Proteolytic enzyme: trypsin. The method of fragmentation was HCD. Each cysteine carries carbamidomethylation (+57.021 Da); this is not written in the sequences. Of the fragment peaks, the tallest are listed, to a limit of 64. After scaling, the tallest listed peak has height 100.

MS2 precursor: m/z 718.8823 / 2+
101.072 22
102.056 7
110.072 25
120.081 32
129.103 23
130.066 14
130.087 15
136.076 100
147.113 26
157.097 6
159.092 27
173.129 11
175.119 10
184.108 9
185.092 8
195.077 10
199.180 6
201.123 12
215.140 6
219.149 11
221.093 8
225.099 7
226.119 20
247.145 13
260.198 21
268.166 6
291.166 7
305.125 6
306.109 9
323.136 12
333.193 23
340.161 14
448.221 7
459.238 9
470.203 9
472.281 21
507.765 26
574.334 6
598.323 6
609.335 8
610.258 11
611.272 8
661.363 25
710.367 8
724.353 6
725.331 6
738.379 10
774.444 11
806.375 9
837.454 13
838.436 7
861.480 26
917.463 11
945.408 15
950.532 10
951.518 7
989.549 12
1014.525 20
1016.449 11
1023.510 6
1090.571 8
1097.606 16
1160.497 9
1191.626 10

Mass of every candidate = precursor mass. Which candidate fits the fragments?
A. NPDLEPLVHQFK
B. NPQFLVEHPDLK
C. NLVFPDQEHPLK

B
b and y ions matched to peaks: 1 for A, 9 for B and 2 for C.

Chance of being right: 0.99
Labelled peaks: 101.07 imm Q; 102.06 imm E; 110.07 imm H; 120.08 imm F; 129.10 y1-H2O; 130.09 y1-NH3; 147.11 y1; 184.11 a2; 195.08 b2-NH3; 260.20 y2; 323.14 b3-NH3; 340.16 b3; 470.20 b4-NH3; 472.28 y4; 609.34 y5; 710.37 p-NH3++; 738.38 y6; 837.45 y7; 950.53 y8; 1097.61 y9
Likely interfering peptide: GGYGSAGYNYDWK, 2+, precursor 719.31. Ions: 333.19 y2; 448.22 y3; 725.33 y5; 945.41 y7; 1016.45 y8; 1160.50 y10